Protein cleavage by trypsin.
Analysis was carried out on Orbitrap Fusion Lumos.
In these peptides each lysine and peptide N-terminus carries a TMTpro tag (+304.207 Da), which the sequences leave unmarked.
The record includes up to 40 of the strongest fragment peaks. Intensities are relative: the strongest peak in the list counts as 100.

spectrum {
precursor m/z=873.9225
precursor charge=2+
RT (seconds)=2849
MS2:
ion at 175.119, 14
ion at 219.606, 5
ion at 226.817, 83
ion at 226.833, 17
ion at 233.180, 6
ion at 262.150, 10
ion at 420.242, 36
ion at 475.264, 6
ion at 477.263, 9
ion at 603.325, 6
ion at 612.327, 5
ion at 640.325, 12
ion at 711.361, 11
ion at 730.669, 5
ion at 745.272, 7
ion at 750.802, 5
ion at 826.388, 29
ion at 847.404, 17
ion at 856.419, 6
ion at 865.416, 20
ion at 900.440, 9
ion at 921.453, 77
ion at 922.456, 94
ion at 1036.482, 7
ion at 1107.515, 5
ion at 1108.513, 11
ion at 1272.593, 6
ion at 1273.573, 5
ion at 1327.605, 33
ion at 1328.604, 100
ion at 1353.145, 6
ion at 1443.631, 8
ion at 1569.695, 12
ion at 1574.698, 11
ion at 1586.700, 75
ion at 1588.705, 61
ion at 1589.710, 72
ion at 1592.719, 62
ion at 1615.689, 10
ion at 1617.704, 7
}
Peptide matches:
1. DGYADGW(+3.99)AQAGTAR (prob. 85%)
Chemical formula: C68[13C]7H112N20[15N]2O26; Mass error: +0.6 ppm; Explained intensity: 30%; Bond coverage: 8 of 13; Order not fixed by the main ion series: G6-A8, A10-A13
Interpreted peaks: 175.119 y1 | 420.242 b1 | 475.264 y5 | 477.263 b2 | 603.325 y6 | 612.327 a3 | 640.325 b3 | 711.361 b4 | 826.388 b5 | 847.404 y8-NH3 | 865.416 parent-NH3++ | 921.453 y9 | 1036.482 y10 | 1107.515 y11 | 1272.593 b9 | 1327.605 y13